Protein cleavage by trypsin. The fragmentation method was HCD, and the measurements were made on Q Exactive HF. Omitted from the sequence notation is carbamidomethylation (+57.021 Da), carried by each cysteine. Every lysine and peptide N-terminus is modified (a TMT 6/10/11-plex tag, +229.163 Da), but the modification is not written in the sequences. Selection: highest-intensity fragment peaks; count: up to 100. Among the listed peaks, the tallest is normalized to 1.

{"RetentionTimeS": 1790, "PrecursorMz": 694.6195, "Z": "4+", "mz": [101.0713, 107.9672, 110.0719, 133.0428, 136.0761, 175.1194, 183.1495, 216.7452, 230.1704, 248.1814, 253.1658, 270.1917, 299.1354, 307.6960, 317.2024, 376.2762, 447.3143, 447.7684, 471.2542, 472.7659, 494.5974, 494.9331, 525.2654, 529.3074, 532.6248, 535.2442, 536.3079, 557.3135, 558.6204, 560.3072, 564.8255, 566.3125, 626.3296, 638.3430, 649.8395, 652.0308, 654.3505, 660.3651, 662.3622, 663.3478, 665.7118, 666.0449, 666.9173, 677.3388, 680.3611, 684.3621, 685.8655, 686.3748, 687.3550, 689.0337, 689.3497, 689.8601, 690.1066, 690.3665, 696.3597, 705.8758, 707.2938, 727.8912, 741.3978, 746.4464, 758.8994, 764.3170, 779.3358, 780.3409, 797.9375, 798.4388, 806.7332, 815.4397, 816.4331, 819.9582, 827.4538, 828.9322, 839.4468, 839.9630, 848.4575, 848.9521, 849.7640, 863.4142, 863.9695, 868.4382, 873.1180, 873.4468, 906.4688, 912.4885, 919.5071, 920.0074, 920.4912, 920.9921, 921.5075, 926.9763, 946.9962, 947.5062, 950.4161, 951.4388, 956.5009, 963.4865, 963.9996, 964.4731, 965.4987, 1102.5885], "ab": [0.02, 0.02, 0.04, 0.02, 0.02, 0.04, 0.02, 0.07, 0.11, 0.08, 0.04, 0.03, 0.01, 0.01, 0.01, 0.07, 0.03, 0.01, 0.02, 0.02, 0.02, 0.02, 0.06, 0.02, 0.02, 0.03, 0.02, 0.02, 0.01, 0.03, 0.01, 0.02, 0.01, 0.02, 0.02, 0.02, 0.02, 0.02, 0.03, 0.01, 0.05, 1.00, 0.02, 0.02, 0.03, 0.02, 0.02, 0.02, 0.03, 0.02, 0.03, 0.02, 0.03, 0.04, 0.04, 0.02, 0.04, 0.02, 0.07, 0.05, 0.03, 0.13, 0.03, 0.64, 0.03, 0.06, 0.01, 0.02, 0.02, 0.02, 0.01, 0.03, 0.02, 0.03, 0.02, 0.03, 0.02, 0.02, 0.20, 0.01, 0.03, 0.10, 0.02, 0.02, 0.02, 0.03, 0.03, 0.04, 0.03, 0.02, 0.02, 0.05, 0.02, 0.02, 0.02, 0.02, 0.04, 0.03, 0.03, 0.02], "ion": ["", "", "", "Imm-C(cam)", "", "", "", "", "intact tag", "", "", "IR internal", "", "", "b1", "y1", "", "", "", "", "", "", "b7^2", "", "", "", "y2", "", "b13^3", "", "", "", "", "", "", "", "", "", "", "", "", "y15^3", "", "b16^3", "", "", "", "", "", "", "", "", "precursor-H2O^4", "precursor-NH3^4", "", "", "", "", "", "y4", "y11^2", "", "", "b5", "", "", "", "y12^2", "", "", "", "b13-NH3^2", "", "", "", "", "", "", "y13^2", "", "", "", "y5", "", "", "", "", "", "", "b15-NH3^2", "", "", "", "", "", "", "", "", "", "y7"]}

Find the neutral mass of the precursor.
2774.449 Da, which is the difference m/z − 1.00728 multiplied by 4.

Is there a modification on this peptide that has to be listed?
No.

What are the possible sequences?
SCTSDIRPISGNRPVCPLCK (prob. 99%)

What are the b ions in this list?
b1, b5, b7, b13 and b16.